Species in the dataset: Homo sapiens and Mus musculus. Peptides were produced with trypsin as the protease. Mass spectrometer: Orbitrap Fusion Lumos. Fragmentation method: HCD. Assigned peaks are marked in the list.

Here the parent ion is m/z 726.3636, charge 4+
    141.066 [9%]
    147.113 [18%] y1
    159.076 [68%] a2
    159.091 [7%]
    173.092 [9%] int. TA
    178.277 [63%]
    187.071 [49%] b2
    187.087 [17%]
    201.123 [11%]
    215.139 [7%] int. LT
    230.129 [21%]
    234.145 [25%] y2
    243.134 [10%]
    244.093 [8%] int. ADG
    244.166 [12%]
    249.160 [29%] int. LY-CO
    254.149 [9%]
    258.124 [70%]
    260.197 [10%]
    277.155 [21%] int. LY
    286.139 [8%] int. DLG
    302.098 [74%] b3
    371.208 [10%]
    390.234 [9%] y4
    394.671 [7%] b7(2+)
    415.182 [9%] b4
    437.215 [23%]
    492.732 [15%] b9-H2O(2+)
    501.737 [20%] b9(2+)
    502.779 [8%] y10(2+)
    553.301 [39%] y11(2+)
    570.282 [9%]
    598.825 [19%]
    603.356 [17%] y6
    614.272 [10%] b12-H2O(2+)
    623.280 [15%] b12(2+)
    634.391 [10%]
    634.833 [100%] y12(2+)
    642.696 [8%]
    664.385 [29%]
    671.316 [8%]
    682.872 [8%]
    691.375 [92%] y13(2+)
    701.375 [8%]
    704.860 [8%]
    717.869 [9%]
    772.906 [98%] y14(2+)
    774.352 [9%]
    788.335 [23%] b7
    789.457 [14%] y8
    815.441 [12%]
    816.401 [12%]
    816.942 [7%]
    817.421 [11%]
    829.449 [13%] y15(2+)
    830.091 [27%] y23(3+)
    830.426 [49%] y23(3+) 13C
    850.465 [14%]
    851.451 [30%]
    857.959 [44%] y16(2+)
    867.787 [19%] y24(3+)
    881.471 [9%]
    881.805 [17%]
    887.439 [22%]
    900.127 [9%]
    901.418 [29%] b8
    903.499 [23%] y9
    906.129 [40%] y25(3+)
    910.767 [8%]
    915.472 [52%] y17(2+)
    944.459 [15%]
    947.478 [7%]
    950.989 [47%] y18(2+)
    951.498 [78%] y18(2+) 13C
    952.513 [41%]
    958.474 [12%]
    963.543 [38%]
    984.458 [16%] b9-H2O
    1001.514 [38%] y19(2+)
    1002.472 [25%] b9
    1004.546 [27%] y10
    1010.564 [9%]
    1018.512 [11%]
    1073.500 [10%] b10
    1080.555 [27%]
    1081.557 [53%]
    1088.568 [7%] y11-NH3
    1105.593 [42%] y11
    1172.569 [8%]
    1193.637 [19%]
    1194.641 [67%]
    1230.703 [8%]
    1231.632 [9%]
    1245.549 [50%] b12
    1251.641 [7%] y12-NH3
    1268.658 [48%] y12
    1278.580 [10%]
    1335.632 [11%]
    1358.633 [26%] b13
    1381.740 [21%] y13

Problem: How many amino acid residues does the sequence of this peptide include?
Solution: Residue count: 27.

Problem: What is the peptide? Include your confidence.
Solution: DADLGRC(+57.02)LTADGLYLYTTNSVGRGVSK
Probability correct: 99%
Other contenders: -
Another precursor seems to contribute: AWLETSEGFAVIK (2+), giving 258.124 b2 | 260.197 y2 | 371.208 b3 | 634.391 y6 | 850.465 y8 | 1080.555 y10 | 1193.637 y11